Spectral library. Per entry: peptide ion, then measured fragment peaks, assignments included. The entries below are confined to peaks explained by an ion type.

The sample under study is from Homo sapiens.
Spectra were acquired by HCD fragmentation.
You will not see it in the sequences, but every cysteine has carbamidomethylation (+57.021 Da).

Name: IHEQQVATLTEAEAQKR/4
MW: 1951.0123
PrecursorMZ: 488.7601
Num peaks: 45
110.071 43 imm. H
173.092 86 int. AT
175.119 156 y1
187.144 404 int. TL-CO
203.102 99 int. TE-CO
215.138 163 int. TL
231.096 131 int. TE
251.149 310 b2
254.629 187 b4(2+)
302.132 79 int. TEA
303.213 78 y2
310.145 97 b5-NH3(2+)
318.658 299 b5(2+)
351.696 100 y6(2+)
368.194 43 b6(2+)
380.192 153 b3
387.221 47 int. ATLT
407.214 45 y7-H2O(2+)
416.219 123 y7(2+)
431.272 38 y3
457.736 90 y8-H2O(2+)
466.742 710 y8(2+)
480.253 109 a4
502.310 363 y4
508.249 321 b4
523.221 70 int. HEQQ
523.285 329 y9(2+)
564.801 156 y10-H2O(2+)
573.808 614 y10(2+)
600.321 393 y11-H2O(2+)
608.313 95 a5
609.326 648 y11(2+)
619.282 111 b5-NH3
631.351 345 y5
636.308 999 b5
649.854 79 y12-H2O(2+)
658.862 42 y12(2+)
702.387 549 y6
718.356 46 b6-NH3
735.375 193 b6
806.407 37 b7
831.428 452 y7
889.448 80 b16(2+)
932.477 593 y8
1045.561 116 y9
How sure: 99%